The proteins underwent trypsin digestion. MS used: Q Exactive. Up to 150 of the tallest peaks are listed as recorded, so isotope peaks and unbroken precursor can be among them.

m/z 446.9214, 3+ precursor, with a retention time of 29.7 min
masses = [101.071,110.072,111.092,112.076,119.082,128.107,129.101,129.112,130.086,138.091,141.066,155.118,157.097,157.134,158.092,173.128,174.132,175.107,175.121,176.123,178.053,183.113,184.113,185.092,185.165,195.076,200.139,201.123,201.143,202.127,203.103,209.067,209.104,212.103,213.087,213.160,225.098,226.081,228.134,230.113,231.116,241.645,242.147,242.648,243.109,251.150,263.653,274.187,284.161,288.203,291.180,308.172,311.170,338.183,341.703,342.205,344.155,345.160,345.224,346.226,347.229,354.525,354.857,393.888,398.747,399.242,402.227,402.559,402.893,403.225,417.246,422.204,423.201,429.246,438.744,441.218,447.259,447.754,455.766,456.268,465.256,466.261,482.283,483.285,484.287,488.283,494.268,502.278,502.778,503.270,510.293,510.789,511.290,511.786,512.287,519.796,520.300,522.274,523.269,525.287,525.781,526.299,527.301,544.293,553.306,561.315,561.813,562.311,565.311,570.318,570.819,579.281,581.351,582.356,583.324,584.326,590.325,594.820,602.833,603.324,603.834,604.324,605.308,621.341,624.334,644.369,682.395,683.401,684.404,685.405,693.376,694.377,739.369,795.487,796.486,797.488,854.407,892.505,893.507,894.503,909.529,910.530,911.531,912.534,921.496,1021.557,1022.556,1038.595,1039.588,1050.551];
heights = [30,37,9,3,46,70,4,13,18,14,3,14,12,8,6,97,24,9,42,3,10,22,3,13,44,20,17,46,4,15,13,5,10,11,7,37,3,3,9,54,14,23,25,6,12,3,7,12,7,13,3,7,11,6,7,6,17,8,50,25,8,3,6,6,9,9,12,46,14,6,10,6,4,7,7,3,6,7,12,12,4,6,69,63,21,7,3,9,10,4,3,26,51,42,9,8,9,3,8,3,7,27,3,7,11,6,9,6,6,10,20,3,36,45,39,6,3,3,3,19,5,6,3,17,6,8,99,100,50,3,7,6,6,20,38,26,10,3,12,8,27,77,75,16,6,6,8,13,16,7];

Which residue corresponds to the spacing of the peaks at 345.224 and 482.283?
Observed 137.059, residue mass 137.059, matched to histidine (H).

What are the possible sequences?
VTTQNLTVHAVR (99%)

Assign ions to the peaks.
* 175.121 = y1
* 274.187 = y2
* 345.224 = y3
* 482.283 = y4
* 241.645 = y4^2
* 581.351 = y5
* 291.180 = y5^2
* 682.395 = y6
* 341.703 = y6^2
* 795.487 = y7
* 909.529 = y8
* 201.123 = b2
* 158.092 = y1-NH3
* 465.256 = y4-NH3
* 892.505 = y8-NH3
* 510.293 = y9-H2O^2
* 183.113 = b2-H2O
* 284.161 = b3-H2O
* 173.128 = a2
* 308.172 = int. VHA
* 338.183 = int. TVH
* 344.155 = int. TQN
* 101.071 = immonium Q
* 110.072 = immonium H
* 174.132 = a2+i
* 176.123 = y1+i
* 202.127 = b2+i
* 342.205 = y6^2+i
* 345.160 = int. TQN+i
* 346.226 = y3+i
* 347.229 = y3+2i